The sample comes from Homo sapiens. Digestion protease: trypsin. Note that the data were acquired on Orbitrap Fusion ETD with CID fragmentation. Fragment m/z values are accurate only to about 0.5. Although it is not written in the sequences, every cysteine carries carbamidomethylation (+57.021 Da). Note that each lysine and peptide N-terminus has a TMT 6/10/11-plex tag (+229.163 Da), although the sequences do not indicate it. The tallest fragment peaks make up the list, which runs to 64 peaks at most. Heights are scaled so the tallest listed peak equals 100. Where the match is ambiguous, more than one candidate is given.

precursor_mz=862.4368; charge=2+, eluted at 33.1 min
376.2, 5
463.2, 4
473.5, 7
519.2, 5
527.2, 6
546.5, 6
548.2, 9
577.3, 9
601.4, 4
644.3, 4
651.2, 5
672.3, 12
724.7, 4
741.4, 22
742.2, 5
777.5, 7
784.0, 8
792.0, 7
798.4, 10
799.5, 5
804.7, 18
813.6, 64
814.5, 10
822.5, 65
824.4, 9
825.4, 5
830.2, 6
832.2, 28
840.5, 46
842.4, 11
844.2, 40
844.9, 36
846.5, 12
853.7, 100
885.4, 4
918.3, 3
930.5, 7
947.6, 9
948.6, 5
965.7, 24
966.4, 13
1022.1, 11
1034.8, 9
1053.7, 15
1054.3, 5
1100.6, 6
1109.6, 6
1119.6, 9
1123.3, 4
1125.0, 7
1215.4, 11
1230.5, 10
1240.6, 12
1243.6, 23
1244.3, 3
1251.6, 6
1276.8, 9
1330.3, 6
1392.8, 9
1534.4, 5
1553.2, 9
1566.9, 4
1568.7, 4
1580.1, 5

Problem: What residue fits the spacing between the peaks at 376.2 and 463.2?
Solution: With a residue mass of 87.0, serine (S) matches the gap of 87.0.

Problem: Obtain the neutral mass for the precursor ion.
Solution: Result 1722.859 Da; calc: (m/z − 1.00728) × 2.

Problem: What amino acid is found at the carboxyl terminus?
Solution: The residue is lysine (K).

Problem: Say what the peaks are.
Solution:
376.2 → y1
463.2 → y2
601.4 → b2
644.3 → a3
672.3 → b3
741.4 → b4-H2O
777.5 → y5
842.4 → b5-H2O
846.5 → y6-H2O
853.7 → prec-H2O 2+
930.5 → b6-NH3
947.6 → b6 or y7-H2O
965.7 → y7
1243.6 → b9-H2O
1251.6 → y10

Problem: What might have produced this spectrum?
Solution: Y[Phospho]QASTSNTVSK (0.95)

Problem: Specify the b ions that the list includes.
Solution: b2 and b3.

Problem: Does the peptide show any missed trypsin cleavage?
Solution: Zero missed sites.

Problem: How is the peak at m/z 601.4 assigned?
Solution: The identity of the m/z 601.4 peak is b2: the first 2 residues (YQ), charge 1+.